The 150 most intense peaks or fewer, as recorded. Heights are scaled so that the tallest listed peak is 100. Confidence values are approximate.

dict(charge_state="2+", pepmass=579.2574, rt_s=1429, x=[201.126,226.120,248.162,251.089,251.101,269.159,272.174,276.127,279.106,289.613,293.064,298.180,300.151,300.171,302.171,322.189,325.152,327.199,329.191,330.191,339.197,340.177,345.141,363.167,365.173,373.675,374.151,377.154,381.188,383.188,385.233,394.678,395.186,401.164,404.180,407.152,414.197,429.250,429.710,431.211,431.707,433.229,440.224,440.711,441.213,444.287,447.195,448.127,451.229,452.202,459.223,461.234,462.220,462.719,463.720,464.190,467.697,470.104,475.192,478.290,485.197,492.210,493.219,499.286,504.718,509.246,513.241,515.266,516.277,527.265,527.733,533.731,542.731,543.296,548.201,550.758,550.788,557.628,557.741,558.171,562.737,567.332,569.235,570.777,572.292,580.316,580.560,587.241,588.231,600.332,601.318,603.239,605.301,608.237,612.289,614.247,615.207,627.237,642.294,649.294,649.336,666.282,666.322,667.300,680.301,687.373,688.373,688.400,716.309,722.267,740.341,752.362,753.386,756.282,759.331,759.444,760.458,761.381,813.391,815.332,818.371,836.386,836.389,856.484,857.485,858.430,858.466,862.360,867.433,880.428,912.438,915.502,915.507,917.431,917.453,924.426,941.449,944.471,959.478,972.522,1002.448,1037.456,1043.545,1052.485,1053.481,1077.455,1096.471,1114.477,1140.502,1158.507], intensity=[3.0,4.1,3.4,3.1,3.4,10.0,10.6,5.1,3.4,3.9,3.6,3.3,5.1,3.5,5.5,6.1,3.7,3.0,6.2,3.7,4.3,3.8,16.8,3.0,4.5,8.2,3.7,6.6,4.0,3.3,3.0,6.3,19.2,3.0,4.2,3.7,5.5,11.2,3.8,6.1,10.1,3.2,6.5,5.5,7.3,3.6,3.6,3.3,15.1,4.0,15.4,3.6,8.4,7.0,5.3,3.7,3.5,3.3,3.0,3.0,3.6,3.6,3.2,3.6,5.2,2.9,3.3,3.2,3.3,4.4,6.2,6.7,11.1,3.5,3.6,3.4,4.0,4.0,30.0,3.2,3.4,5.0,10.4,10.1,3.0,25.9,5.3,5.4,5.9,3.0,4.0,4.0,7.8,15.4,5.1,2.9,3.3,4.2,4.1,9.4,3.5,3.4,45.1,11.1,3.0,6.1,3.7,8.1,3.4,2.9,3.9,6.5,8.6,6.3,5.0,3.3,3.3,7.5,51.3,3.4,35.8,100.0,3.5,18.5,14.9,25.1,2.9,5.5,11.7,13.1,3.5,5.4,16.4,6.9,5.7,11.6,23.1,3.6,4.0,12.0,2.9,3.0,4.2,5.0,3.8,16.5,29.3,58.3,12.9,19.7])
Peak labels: y2 (322.189), y5-NH3^2 (325.152), b3 (345.141), y3 (451.229), y7-H2O^2 (462.220), y7-H2O^2 13C (462.719), b4 (492.210), y5-NH3 (649.294), y5 (666.322), y6 (813.391), y7-NH3 (924.426), y7 (941.449), y8-H2O (1052.485), y8-H2O 13C (1053.481)
Best match: SEQFSQEFR
Confidence: probable
Alternatives: none found
Modifications: none; Monoisotopic mass: 1156.5149 Da; Precursor error: -12.6 ppm; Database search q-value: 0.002; From protein: TonB-dependent receptor (CCNA_03263, A0A0H3CCQ2); Residues: 426-434; Protein's organism: Caulobacter vibrioides; Neutral mass: 1156.500 Da; Order not shown by the fragments: S1-E2, S5-Q6, F8-R9

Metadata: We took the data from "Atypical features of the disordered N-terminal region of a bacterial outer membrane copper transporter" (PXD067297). The sample originates from Caulobacter vibrioides NA1000. Recorded for this sample: strain: NA1000; medium: PYE. Proteolysis was carried out with trypsin. Note that the instrument was timsTOF Pro.